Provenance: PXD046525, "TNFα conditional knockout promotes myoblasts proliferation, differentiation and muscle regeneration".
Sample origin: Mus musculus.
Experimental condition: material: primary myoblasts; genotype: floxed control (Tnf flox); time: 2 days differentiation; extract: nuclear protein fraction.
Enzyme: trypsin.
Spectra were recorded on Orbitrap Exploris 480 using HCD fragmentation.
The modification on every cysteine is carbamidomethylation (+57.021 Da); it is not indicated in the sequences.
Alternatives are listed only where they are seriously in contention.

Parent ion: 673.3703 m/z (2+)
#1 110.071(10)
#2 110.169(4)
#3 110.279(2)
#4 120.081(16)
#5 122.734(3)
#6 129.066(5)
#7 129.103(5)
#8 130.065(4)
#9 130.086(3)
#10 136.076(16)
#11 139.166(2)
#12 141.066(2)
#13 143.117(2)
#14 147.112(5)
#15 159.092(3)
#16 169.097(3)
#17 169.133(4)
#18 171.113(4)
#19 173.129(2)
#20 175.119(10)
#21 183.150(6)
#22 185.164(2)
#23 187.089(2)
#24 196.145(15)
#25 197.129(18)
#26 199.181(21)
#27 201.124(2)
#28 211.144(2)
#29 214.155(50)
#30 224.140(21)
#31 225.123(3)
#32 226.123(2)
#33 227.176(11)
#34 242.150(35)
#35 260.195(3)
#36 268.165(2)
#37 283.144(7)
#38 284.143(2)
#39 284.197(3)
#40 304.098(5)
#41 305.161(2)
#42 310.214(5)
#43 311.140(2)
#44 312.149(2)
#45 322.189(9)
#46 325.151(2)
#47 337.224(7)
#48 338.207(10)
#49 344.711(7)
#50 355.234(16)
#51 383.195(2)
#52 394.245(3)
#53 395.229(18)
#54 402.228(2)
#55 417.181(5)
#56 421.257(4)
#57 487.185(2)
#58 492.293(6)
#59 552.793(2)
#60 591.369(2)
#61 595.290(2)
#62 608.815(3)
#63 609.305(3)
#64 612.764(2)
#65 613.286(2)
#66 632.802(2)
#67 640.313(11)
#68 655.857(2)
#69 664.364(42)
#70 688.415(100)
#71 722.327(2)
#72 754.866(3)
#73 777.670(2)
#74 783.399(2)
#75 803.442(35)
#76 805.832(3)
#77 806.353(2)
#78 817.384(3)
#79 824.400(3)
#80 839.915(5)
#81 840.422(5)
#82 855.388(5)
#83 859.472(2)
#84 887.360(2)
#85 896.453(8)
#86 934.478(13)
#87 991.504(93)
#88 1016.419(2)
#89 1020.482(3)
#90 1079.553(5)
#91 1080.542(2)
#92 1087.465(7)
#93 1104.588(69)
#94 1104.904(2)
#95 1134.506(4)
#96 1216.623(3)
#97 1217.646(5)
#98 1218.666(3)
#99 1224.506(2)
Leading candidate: QLIGMDPVAVFR
How sure: 99%
Mods: none
Chemical formula: C61H100N16O16S
Calculated mass: 1344.7224 Da
Mass error: +2.7 ppm
Matched intensity: 75%
Bond coverage: 9 of 11
Observed mass: 1344.726 Da
Peak labels: y1 175.119, y2 322.189, y3 421.257, y4 492.293, y6 688.415, y6²⁺ 344.711, y7 803.442, y7²⁺ 402.228, y8 934.478, y9 991.504, y10 1104.588, y10²⁺ 552.793, b2 242.150, b3 355.234, y2-NH3 305.161, b2-H2O 224.140, b2-NH3 225.123, b3-H2O 337.224, b3-NH3 338.207, b4-H2O 394.245, b4-NH3 395.229, b6-H2O 640.313, a2 214.155, prec-H2O²⁺ 664.364, int IG-CO 143.117, int PV-CO 169.133, int IG 171.113, int PV 197.129, int LI-CO 199.181, int LI 227.176, int PVA 268.165, int LIG 284.197, int GMD 304.098, int DPVA 383.195, int IGMD 417.181, Imm-F 120.081